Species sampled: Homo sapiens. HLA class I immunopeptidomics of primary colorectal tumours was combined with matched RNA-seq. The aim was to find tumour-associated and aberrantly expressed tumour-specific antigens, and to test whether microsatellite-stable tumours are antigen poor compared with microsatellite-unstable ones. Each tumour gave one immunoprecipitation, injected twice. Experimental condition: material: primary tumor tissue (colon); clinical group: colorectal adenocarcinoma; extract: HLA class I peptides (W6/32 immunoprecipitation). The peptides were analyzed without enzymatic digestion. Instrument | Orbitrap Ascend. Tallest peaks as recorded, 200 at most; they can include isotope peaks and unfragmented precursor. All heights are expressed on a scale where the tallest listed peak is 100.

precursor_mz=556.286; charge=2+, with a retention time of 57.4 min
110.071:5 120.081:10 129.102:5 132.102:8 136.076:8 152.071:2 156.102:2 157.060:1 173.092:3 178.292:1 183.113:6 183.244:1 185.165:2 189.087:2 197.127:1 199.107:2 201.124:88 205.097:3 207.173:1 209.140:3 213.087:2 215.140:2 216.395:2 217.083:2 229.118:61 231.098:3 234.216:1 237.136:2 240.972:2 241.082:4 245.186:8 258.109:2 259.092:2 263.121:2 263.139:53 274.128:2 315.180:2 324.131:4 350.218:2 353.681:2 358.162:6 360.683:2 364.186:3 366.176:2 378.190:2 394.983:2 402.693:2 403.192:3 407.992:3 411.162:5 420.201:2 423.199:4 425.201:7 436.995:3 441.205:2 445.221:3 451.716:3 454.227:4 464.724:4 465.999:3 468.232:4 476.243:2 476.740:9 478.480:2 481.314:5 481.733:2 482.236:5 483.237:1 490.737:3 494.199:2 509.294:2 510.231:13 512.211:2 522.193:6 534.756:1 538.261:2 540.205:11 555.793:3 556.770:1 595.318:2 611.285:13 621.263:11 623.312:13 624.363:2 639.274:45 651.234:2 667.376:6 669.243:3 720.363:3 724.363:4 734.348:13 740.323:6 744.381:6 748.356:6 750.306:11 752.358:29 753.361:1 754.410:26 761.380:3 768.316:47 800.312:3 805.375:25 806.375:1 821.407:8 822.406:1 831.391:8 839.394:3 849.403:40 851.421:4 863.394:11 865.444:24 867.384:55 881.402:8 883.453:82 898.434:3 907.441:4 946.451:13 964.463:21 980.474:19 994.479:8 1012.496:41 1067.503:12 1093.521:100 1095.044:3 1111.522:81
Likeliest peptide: VEESGEHVIL (99%)
Elemental formula: C48H78N12O18
Monoisotopic mass: 1110.5557 Da
Explained intensity: 43%
Bonds covered: 8 of 9
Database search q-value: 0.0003
Protein's organism: Homo sapiens
Interpreted peaks: 110.071 = Imm-H, 132.102 = y1+, 189.087 = int(ES-CO), 201.124 = a2+, 209.140 = int(HV-CO), 217.083 = int(ES), 229.118 = b2+, 231.098 = int(EE-CO), 237.136 = int(HV), 241.082 = int(EE-H2O), 245.186 = y2+, 259.092 = int(EE), 324.131 = int(GEH), 350.218 = int(HVI), 358.162 = b3+, 366.176 = int(EHV), 411.162 = int(SGEH), 423.199 = int(GEHV), 481.314 = y4+, 481.733 = b9-H2O++, 490.737 = b9++, 667.376 = y6+, 740.323 = a7+, 750.306 = b7-H2O+, 754.410 = y7+, 768.316 = b7+, 839.394 = a8+, 865.444 = y8-H2O+, 867.384 = b8+, 883.453 = y8+, 980.474 = b9+, 994.479 = y9-H2O+, 1012.496 = y9+